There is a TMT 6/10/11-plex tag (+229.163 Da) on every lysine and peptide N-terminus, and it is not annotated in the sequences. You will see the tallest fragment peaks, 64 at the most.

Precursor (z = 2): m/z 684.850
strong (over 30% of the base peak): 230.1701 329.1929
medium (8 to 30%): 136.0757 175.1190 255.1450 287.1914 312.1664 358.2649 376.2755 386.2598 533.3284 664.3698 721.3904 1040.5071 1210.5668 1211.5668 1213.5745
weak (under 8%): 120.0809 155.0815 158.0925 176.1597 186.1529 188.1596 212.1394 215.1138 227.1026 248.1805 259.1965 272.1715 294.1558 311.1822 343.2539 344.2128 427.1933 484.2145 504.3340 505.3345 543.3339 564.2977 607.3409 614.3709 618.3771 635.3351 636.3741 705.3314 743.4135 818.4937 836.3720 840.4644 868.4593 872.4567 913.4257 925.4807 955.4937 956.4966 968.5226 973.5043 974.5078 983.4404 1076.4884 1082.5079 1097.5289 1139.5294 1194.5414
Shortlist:
1. GVFMGFGDGPR | 0.99
Cleavages seen: 10 of 10
Protein: Probable cytochrome P450 28a5 (Cyp28a5, Q9V419)
Organism: Drosophila melanogaster
Observed mass: 1367.685 Da
Ion assignments: 329.1929 -> y3 | 230.1701 -> tag ion | 1040.5071 -> b8 | 533.3284 -> b3 | 386.2598 -> b2 | 721.3904 -> b5 | 175.1190 -> y1 | 358.2649 -> a2 | 287.1914 -> b1 | 312.1664 -> y3-NH3 | 664.3698 -> b4 | 255.1450 -> y2-NH3 | 983.4404 -> y9 | 868.4593 -> b6 | 840.4644 -> a6 | 505.3345 -> a3 | 1097.5289 -> b9 | 120.0809 -> imm F | 705.3314 -> y7 | 925.4807 -> b7 | 836.3720 -> y8 | 158.0925 -> y1-NH3 | 636.3741 -> a4 | 272.1715 -> y2 | 427.1933 -> y4-NH3 | 259.1965 -> a1 | 1082.5079 -> y10 | 484.2145 -> y5-NH3 | 311.1822 -> y3-H2O | 155.0815 -> int(GP)

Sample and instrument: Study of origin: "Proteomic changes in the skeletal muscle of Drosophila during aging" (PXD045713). Source species: Drosophila melanogaster. Sample conditions: run type: fraction series; strain: w1118; material: thorax (skeletal muscle), male; mixed conditions: age 1 week and 8 weeks; fraction: 7. Protease used: trypsin. Spectra were recorded on Orbitrap Fusion using HCD fragmentation.